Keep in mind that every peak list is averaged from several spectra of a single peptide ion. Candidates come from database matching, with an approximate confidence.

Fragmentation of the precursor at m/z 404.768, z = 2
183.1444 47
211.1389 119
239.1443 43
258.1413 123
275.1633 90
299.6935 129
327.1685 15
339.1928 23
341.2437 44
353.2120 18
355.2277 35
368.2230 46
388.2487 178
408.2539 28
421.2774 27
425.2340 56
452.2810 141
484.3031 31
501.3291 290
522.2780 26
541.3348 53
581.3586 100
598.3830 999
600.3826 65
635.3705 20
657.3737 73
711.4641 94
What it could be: {"PLPLIQK": "near certain"}
Monoisotopic mass: 807.5218 Da; Share of listed intensity explained: 82%; Bond coverage: 5 of 6
Fragment assignments: a2 (183.1444); b2 (211.1389); y2-NH3 (258.1413); y2 (275.1633); y5^2+ (299.6935); int. LIQ (355.2277); y3 (388.2487); b4 (421.2774); int. PLIQ (452.2810); y4-NH3 (484.3031); y4 (501.3291); y5-NH3 (581.3586); y5 (598.3830); y6 (711.4641)

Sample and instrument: Biological source: Zea mays. The fragments were produced by CID.